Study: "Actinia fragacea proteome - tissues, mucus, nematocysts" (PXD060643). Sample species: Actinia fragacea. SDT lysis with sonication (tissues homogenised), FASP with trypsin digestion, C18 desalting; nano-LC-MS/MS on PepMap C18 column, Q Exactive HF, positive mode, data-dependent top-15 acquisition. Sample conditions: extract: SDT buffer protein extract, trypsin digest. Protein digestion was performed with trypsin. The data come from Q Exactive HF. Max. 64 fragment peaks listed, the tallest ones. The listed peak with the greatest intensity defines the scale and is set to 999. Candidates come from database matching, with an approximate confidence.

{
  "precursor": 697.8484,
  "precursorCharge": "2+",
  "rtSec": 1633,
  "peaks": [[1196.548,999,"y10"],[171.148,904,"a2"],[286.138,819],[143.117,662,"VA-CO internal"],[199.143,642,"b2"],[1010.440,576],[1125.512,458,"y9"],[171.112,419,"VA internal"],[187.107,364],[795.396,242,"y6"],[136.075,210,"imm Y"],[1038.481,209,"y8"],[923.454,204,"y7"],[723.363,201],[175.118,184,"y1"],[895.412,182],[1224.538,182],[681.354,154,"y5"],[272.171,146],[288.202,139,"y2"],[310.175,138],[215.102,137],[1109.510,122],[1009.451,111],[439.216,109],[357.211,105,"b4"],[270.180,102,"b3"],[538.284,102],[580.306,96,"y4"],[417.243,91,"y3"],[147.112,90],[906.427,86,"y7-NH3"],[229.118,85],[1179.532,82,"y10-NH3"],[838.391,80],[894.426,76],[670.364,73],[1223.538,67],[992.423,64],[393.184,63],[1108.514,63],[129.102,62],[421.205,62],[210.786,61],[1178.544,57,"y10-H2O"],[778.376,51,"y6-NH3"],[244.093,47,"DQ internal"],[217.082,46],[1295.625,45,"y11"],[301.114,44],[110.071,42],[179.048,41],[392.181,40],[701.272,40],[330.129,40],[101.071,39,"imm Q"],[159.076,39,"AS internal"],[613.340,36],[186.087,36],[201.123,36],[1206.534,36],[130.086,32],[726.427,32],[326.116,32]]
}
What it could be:
  VVASDQNTYELR [99%]
Mods: none | Calculated mass: 1393.6838 Da | Matched intensity: 58% | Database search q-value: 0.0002 | Protein match: Large ribosomal subunit protein eL22 (LOC116301760, A0A6P8IIW2) | Precursor neutral mass: 1393.682 Da | Residues whose order the peaks leave open: none